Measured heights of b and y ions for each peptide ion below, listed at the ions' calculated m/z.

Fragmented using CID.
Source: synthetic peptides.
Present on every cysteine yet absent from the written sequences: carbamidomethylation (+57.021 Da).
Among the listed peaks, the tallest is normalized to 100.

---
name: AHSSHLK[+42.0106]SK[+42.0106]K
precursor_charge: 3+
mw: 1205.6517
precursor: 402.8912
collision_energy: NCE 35
x: [147.113, 192.087, 209.103, 260.617, 287.682, 296.135, 317.218, 344.224, 383.167, 412.753, 445.728, 456.269, 499.785, 520.226, 530.780, 568.315, 574.356, 687.440]
height: [2, 7, 20, 5, 1, 2, 3, 30, 7, 9, 2, 8, 100, 10, 4, 3, 12, 8]
annotation: ["y1", "b4^2", "b2", "b5^2", "y4^2", "b3", "y2", "y5^2", "b4", "y6^2", "b8^2", "y7^2", "y8^2", "b5", "b9^2", "y9^2", "y4", "y5"]

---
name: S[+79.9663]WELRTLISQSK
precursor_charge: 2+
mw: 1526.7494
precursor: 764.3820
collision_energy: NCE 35
x: [234.145, 338.205, 354.085, 362.203, 427.184, 449.235, 483.128, 523.322, 540.268, 562.320, 583.784, 587.843, 596.212, 647.813, 675.404, 680.883, 691.329, 752.313, 776.451, 853.360, 932.552, 966.444, 1045.636, 1079.529, 1166.561, 1174.679, 1294.619, 1381.651]
height: [5, 5, 7, 4, 2, 49, 5, 37, 2, 20, 3, 58, 2, 4, 9, 100, 4, 9, 13, 2, 9, 9, 7, 35, 1, 1, 4, 3]
annotation: ["y2", "y6^2", "b2", "y3", "b6^2", "y4", "b3", "y9^2", "b8^2", "y5", "b9^2", "y10^2", "b4", "b10^2", "y6", "y11^2", "b11^2", "b5", "y7", "b6", "y8", "b7", "y9", "b8", "b9", "y10", "b10", "b11"]

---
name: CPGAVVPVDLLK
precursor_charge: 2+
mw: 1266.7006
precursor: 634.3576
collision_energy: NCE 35
x: [258.091, 260.197, 315.112, 342.718, 373.281, 386.149, 485.218, 488.308, 505.816, 554.342, 584.286, 587.376, 684.429, 783.497, 882.566, 895.434, 953.603, 1008.518, 1010.624, 1121.602]
height: [8, 3, 16, 3, 7, 27, 34, 4, 1, 24, 36, 1, 100, 88, 77, 11, 20, 7, 32, 7]
annotation: ["b2", "y2", "b3", "y6^2", "y3", "b4", "b5", "y4", "y10^2", "y11^2", "b6", "y5", "y6", "y7", "y8", "b9", "y9", "b10", "y10", "b11"]

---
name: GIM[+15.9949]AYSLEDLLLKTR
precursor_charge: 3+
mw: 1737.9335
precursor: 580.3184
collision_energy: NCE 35
x: [171.113, 318.148, 389.185, 494.295, 517.346, 550.837, 552.249, 594.353, 675.885, 711.404, 784.921]
height: [1, 7, 3, 2, 1, 4, 5, 18, 13, 55, 100]
annotation: ["b2", "b3", "b4", "y8^2", "y4", "y9^2", "b5", "y10^2", "y11^2", "y12^2", "y13^2"]

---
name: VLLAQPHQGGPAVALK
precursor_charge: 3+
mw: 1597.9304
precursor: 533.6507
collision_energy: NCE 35
x: [213.160, 326.244, 397.281, 489.280, 501.340, 525.340, 601.836, 637.354, 693.896, 750.438]
height: [8, 2, 1, 2, 3, 3, 4, 12, 100, 7]
annotation: ["b2", "b3", "b4", "y10^2", "y5", "b5", "y12^2", "y13^2", "y14^2", "y15^2"]

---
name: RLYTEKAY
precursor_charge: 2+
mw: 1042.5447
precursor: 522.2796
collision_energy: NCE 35
x: [182.081, 253.118, 270.192, 381.213, 387.687, 396.224, 431.743, 433.256, 510.256, 534.303, 611.304, 663.346, 774.367, 791.441, 862.478]
height: [11, 16, 2, 5, 2, 3, 100, 9, 2, 7, 1, 35, 1, 49, 3]
annotation: ["y1", "y2", "b2", "y3", "y6^2", "b6^2", "b7^2", "b3", "y4", "b4", "y5", "b5", "y6", "b6", "b7"]

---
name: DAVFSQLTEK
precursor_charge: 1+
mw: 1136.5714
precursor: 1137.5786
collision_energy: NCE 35
x: [377.203, 433.208, 490.287, 520.240, 618.346, 648.299, 705.378, 761.383, 852.446, 862.430, 951.515, 991.473, 1022.552]
height: [9, 6, 26, 5, 12, 14, 42, 41, 60, 18, 24, 18, 100]
annotation: ["y3", "b4", "y4", "b5", "y5", "b6", "y6", "b7", "y7", "b8", "y8", "b9", "y9"]